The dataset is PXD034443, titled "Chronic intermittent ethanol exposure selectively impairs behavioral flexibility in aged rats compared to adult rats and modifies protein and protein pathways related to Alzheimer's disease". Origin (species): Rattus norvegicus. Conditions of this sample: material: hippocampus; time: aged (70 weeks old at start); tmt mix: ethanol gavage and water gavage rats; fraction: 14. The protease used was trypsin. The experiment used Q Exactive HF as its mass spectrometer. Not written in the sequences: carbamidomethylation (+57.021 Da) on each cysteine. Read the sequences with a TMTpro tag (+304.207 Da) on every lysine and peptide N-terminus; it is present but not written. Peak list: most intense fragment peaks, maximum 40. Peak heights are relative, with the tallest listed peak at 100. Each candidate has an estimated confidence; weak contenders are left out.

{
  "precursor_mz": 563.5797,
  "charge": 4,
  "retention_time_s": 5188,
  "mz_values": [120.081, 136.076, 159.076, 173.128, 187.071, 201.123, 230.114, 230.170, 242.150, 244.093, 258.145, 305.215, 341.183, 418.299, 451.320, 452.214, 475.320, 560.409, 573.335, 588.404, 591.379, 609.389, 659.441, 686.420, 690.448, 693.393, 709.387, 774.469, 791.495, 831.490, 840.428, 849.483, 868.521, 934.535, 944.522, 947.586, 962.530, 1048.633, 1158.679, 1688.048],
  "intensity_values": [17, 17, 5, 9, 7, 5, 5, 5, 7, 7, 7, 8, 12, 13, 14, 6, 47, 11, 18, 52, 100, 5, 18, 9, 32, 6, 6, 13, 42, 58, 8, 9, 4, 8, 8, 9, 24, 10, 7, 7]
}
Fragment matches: {"y(1)": 451.32, "y(3)": 591.38, "y(4)": 690.45, "y(5)": 791.50, "y(7)": 947.59, "y(8)": 1048.63, "b(1)": 418.30, "b(2)": 475.32, "b(3)": 588.40, "b(4)": 659.44, "b(5)": 774.47, "b(6)": 831.49, "b(7)": 962.53, "y(9)-H2O": 1158.68, "b(7)-H2O": 944.52, "a(3)": 560.41, "a(7)": 934.54, "int(TG)": 159.08, "int(VT-CO)": 173.13, "int(AD)": 187.07, "int(VT)": 201.12, "int(QT)": 230.11, "int(LQ)": 242.15, "int(ADG)": 244.09, "int(TGV)": 258.15, "int(TVGT[-18.0106])": 341.18, "cleaved tag": 305.22}
Top candidate: LGIADGMLQTGVTVGT[-18.0106]K
Assignment confidence: 0.85
PTMs: dehydration on T16; Molecular formula: C87[13C]14H173N21[15N]4O29S; Calculated monoisotopic mass: 2250.2903 Da; Precursor error: -0.3 ppm; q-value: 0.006; Organism: Rattus norvegicus; Observed mass: 2250.290 Da; Residues the ladder does not order: L8-Q9, G11-V12, G15-T16